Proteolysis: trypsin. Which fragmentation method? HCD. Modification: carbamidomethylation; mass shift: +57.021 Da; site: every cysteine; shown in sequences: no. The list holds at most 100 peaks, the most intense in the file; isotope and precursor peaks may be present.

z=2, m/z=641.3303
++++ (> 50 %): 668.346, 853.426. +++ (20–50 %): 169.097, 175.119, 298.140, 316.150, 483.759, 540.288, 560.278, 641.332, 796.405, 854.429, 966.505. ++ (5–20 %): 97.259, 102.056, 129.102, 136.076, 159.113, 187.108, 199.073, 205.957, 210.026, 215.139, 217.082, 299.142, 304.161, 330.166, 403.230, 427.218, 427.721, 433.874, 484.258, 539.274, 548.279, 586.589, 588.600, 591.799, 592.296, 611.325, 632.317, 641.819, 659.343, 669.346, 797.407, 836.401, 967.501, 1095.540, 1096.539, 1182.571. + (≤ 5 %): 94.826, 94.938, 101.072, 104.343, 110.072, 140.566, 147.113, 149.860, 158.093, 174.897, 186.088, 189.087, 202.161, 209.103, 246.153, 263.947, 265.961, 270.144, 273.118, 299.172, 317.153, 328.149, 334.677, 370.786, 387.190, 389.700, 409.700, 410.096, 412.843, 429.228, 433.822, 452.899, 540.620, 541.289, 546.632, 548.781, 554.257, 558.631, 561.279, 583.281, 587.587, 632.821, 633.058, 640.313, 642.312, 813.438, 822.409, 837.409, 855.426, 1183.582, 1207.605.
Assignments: 175.12 y1; 304.16 y2; 403.23 y3; 540.29 y4; 611.33 y5; 668.35 y6; 334.68 y6^2; 796.41 y7; 853.43 y8; 427.22 y8^2; 966.51 y9; 483.76 y9^2; 1095.54 y10; 548.28 y10^2; 591.80 y11^2; 187.11 b2; 316.15 b3; 429.23 b4; 158.09 y1-17; 389.70 y7-18^2; 836.40 y8-17; 539.27 y10-18^2; 583.28 y11-17^2; 169.10 b2-18; 298.14 b3-18; 159.11 a2; 632.32 p-18^2; 641.33 p^2; 186.09 GQ internal; 189.09 SE-28 internal; 199.07 SE-18 internal; 209.10 AH internal; 217.08 SE internal; 299.17 LGQ internal; 330.17 SEL internal; 101.07 imm Q; 102.06 imm E; 110.07 imm H; 299.14 b3-18 13C; 317.15 b3 13C; 427.72 y8^2 13C; 484.26 y9^2 13C; 541.29 y4 13C; 548.78 y10^2 13C; 592.30 y11^2 13C; 632.82 p-18^2 13C; 669.35 y6 13C; 797.41 y7 13C; 837.41 y8-17 13C; 854.43 y8 13C; 855.43 y8 13C2; 967.50 y9 13C; 1096.54 y10 13C
Rank 1: VSELGQGAHVER
Assignment confidence: 99%
Mods: none
Monoisotopic mass: 1280.6473 Da
Precursor mass error: -1.0 ppm
Explained intensity: 75%
Backbone bonds with an ion: 11 of 11
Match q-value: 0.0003